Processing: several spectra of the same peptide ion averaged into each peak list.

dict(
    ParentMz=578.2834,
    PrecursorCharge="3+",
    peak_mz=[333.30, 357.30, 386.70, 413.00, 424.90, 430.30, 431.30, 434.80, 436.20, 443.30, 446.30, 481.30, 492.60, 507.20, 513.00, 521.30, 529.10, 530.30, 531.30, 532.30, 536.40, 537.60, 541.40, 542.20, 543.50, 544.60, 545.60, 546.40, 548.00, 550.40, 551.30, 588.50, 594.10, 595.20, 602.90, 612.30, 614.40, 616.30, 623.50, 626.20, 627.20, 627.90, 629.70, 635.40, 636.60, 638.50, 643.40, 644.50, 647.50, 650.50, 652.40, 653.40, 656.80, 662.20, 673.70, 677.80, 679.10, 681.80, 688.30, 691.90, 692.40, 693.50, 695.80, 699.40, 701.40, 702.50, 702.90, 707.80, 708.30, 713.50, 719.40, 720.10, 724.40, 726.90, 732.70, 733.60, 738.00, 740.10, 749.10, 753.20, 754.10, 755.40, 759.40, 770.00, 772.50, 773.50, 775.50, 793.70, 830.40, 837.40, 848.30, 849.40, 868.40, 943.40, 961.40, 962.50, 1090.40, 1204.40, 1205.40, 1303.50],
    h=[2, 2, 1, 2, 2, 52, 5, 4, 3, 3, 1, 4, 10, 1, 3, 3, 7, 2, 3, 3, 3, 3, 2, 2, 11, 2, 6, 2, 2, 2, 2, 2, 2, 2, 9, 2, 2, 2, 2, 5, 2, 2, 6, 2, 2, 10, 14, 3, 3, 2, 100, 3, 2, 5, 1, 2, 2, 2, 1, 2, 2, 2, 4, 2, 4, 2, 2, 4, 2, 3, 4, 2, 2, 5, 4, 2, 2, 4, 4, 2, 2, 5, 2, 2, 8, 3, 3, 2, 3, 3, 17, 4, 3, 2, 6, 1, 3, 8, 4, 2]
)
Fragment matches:
* 430.30 = y4
* 643.40 = y6
* 443.30 = y8^2
* 492.60 = y9^2
* 521.30 = y10^2
* 749.10 = b8
* 848.30 = b9
* 961.40 = b10
* 1090.40 = b11
* 1204.40 = b12
* 602.90 = b12^2
* 1303.50 = b13
* 652.40 = b13^2
* 431.30 = y4+i
* 849.40 = b9+i
* 962.50 = b10+i
* 1205.40 = b12+i
Top candidate: AGLGM[+15.9949]MDGVLENVPSAR (fairly confident)
Elemental formula: C71H121N21O25S2 | Intensity explained: 51% | Cleavages seen: 7 of 16 | Species: Escherichia coli | Order not shown by the fragments: A1-D7, P14-R17

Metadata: Species sampled: Escherichia coli. Note that fragmentation was by CID. Expect fragment mass errors of up to 0.5 m/z.